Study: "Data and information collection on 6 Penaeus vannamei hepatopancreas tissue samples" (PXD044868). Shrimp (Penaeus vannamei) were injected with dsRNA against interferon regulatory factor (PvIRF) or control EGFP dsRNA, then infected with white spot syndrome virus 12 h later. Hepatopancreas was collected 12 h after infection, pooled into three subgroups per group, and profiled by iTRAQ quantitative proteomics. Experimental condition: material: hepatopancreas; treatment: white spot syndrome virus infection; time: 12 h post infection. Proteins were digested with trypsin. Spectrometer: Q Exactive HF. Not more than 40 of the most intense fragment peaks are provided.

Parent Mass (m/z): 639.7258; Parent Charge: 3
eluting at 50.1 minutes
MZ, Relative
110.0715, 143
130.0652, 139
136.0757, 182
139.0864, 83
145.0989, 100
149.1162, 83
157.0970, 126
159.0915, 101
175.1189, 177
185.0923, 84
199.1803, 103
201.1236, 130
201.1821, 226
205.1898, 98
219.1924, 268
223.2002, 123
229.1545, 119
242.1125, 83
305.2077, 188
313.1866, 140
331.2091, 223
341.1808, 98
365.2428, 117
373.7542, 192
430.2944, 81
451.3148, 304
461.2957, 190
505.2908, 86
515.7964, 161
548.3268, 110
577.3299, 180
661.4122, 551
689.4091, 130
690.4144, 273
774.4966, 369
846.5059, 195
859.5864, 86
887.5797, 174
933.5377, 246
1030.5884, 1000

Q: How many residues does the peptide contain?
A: Number of residues: 15.

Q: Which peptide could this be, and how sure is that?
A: IK[iTRAQ8plex]DLIPSGVLTSLTR
Confidence: very high, 99%

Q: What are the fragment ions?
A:
157.0970	GV internal
175.1189	y1
185.0923	PS internal
201.1236	SL internal
242.1125	PSG internal
331.2091	b3++
341.1808	PSGV internal
515.7964	y10++
577.3299	y5
661.4122	b3
690.4144	y6
774.4966	b4
846.5059	y8
859.5864	a5
887.5797	b5
933.5377	y9
1030.5884	y10